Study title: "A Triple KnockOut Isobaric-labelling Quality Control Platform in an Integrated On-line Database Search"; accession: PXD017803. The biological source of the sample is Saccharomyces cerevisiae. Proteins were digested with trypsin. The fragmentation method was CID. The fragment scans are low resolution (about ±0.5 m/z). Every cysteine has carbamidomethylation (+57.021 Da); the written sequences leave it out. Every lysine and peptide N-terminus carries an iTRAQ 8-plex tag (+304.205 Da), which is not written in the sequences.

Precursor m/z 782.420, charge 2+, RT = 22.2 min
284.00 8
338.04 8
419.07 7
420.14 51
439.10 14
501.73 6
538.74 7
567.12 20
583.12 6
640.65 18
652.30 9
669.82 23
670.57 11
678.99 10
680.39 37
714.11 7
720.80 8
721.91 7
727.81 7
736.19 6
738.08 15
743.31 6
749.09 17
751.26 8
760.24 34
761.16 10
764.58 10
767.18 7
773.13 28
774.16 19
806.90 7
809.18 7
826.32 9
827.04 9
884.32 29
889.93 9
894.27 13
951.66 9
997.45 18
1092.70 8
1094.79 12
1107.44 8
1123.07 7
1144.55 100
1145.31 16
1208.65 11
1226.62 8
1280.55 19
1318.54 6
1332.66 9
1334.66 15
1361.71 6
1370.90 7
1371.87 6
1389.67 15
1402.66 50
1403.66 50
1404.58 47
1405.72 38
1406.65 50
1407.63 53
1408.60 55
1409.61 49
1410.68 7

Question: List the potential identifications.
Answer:
- DFITLGSSTYR [near certain]

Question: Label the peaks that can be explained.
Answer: {"y10": 1144.55, "b1": 420.14, "b3": 680.39, "y8": 884.32, "b2": 567.12, "y9": 997.45, "b10": 1389.67, "y3": 439.10, "b9-H2O": 1208.65, "a3": 652.30, "b9": 1226.62, "y2": 338.04, "b8-H2O": 1107.44, "a10": 1361.71}

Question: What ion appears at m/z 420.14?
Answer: At m/z 420.14: b1, corresponding to the first residue (D), charge 1+.

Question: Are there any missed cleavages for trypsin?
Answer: The peptide contains none.